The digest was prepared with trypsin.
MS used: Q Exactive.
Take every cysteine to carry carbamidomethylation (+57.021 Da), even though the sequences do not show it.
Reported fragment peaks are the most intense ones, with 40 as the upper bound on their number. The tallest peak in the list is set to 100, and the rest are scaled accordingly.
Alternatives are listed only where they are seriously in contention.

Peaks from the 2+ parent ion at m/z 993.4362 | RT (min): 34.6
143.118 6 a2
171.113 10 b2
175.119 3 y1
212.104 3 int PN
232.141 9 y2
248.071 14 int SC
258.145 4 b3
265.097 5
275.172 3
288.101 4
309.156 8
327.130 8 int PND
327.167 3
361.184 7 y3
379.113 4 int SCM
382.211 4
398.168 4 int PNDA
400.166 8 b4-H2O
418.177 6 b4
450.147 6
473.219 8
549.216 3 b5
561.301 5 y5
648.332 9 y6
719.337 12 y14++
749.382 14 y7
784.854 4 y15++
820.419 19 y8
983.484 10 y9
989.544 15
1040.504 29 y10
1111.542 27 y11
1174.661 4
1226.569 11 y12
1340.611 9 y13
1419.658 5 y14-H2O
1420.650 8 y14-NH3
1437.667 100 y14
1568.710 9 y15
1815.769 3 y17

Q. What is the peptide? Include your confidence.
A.
1. AVSCMPNDAGYATSSIEGR	99%

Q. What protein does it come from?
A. Mitotic checkpoint protein BUB3 (FUG_LOCUS356206, A0A2H3FGJ2, Gibberella zeae), residues 200 to 218.